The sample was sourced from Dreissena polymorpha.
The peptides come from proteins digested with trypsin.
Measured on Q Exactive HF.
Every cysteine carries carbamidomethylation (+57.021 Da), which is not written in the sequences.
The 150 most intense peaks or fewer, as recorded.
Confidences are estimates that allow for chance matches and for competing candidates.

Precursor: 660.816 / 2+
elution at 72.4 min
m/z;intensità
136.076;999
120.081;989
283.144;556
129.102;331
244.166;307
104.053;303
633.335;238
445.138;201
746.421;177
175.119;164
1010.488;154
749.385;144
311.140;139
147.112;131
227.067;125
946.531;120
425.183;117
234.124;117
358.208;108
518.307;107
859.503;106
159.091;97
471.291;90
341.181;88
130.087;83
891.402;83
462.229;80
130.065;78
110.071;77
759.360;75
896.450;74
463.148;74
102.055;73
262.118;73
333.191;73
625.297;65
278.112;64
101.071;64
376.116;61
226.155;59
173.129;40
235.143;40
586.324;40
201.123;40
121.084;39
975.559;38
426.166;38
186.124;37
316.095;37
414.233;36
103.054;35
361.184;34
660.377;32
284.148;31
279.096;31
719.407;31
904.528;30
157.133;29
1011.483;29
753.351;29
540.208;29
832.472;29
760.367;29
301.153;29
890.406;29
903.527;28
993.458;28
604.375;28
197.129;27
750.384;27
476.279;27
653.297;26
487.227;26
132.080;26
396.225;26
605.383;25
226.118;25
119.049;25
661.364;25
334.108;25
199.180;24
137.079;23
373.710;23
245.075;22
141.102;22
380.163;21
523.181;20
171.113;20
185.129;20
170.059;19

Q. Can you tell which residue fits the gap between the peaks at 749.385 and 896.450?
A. The distance between the peaks is 147.065, which fits the residue mass of phenylalanine (F), 147.068.

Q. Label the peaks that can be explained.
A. 147.112: y1 +K | 244.166: y2 +P | 358.208: y3 +N | 471.291: y4 +L | 586.324: y5 +D | 749.385: y6 +Y | 896.450: y7 +F | 1010.488: y8 +N | 311.140: b2 +FY | 425.183: b3 +N | 129.102: y1-18 | 130.087: y1-17 | 226.155: y2-18 | 341.181: y3-17 | 993.458: y8-17 | 283.144: a2 | 234.124: internal NF-28 | 262.118: internal NF | 278.112: internal YN | 279.096: internal YD | 426.166: internal FYD | 540.208: internal NFYD | 120.081: imm F | 136.076: imm Y | 121.084: imm F iso1 | 137.079: imm Y iso1 | 284.148: a2 iso1 | 750.384: y6 iso1 | 1011.483: y8 iso1

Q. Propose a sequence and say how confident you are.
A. FYNFYDLNPK [very strong, 99%]

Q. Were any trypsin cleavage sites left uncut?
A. The peptide contains none.

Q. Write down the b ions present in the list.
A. b2 and b3.